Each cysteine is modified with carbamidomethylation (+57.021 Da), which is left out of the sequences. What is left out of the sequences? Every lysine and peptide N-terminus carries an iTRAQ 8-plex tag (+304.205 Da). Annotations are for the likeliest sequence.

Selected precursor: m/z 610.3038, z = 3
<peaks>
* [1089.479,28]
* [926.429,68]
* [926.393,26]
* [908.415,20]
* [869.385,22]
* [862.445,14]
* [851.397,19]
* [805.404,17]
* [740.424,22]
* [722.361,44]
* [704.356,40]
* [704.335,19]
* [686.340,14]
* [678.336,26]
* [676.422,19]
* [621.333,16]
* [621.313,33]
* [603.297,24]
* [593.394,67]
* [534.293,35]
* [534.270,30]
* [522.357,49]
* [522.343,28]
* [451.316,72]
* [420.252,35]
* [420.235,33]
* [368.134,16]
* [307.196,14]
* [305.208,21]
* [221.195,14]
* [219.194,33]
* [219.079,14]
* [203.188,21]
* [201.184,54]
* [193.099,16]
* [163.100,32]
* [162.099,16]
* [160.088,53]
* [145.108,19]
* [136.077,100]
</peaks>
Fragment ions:
451.32,y_1+ +K
522.36,y_2+ +A
593.39,y_3+ +A
740.42,y_4+ +M[Oxidation]
420.24,b_1+ +D
621.31,b_3+ +NS
722.36,b_4+ +T
869.39,b_5+ +M[Oxidation]
926.43,b_6+ +G
1089.48,b_7+ +Y
603.30,b_3-H2O+
704.36,b_4-H2O+
851.40,b_5-H2O+
908.42,b_6-H2O+
219.08,internal M[Oxidation]A
136.08,immonium Y
Possible peptides:
- DNSTM[Oxidation]GYM[Oxidation]AAK	confident, 99%
Mods: oxidation on M5 and oxidation on M8 | Molecular formula: C62[13C]14H125N19[15N]2O26S2 | Monoisotopic mass: 1827.8956 Da | Share of listed intensity explained: 53% | Organism: Mus musculus | Observed mass: 1827.890 Da | Order not shown by the fragments: N2-S3

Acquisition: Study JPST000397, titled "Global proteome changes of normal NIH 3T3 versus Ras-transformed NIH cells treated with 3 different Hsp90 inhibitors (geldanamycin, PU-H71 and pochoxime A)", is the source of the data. In terms of species, the sample is from Mus musculus. Sample details: material: cultured fibroblast cells; time: 24 h treatment; medium: DMEM with 10% fetal bovine serum; mixed in run: normal NIH-3T3 and Ras-transformed NIH-3T3 cells treated with vehicle (DMSO), geldanamycin, PU-H71 or pochoxime A. Protease: trypsin. Instrument for these spectra: TripleTOF 5600.